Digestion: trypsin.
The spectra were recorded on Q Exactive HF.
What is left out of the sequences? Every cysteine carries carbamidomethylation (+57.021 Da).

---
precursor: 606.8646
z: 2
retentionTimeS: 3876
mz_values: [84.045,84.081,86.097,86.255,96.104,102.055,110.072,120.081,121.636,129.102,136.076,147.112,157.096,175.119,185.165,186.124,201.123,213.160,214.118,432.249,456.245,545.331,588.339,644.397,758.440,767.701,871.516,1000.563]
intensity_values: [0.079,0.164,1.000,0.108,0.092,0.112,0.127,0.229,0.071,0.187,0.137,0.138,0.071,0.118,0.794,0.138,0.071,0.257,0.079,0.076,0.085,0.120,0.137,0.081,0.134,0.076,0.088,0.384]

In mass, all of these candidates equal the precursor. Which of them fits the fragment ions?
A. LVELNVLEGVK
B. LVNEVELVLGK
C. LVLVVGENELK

Choice A (LVELNVLEGVK).

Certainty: 99%
Peak annotations:
84.045 → E-H2O immonium
84.081 → K-NH3 immonium
86.097 → L/I immonium
102.055 → E immonium
129.102 → y1-H2O
147.112 → y1
157.096 → int(GV)
185.165 → a2
186.124 → int(NV-CO)
213.160 → b2
214.118 → int(NV)
432.249 → y4
456.245 → int(VELN)
545.331 → y5
644.397 → y6
758.440 → y7
871.516 → y8
1000.563 → y9